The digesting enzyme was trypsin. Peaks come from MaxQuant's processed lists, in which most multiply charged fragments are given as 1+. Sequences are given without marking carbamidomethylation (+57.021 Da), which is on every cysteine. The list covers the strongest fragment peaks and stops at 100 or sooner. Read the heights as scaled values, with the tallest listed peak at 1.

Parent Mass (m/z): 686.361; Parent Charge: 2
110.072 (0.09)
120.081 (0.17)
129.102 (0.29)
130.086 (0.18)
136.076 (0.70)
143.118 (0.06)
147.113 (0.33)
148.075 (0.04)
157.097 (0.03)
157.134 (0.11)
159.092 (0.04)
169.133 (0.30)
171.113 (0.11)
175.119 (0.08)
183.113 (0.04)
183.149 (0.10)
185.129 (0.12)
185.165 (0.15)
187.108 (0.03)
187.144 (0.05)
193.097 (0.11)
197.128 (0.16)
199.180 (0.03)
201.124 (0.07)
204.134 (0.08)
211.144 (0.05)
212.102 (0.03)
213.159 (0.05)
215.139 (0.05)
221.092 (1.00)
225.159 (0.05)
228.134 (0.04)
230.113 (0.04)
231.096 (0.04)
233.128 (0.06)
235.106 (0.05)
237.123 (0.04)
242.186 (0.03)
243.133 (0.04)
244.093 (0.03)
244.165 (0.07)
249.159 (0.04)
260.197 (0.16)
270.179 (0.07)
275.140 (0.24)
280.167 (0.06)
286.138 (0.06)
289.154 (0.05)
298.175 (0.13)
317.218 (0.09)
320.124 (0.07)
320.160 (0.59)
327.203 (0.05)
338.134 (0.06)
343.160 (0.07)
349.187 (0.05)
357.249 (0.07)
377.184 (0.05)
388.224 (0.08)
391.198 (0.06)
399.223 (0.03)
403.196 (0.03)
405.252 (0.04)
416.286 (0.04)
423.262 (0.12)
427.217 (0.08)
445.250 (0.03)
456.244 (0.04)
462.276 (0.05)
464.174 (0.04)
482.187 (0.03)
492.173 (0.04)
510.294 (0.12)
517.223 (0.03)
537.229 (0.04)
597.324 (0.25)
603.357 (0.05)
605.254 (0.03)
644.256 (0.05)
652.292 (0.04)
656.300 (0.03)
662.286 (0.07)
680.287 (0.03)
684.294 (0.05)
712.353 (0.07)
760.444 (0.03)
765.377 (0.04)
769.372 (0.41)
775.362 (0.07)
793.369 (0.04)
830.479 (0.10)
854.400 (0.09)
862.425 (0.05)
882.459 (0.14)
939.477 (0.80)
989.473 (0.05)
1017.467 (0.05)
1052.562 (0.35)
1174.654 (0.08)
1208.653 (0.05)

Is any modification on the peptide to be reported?
No reportable modification.

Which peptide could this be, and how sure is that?
YGVIGLGDSSYLK [secure, 99%]

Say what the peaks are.
y1-H2O: 129.102
y1-NH3: 130.086
imm Y: 136.076
internal IG-CO: 143.118
y1: 147.113
internal GV: 157.097
internal IG: 171.113
internal VI-CO: 185.165
a2: 193.097
internal VI: 213.159
b2: 221.092
internal GLG: 228.134
y2-H2O: 242.186
y2: 260.197
internal GVI: 270.179
internal LGD: 286.138
internal SSY-H2O: 320.124
b3: 320.160
internal GVIG: 327.203
internal SSY: 338.134
internal GLGD: 343.160
y3-H2O: 405.252
y3: 423.262
y4: 510.294
y5: 597.324
y6: 712.353
y7: 769.372
b9: 862.425
y8: 882.459
y9: 939.477
y10: 1052.562
y12: 1208.653

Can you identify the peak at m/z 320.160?
Ion: b3. m/z: 320.160. Corresponds to the first 3 residues (YGV), charge 1+.

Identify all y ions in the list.
y1, y2, y3, y4, y5, y6, y7, y8, y9, y10 and y12.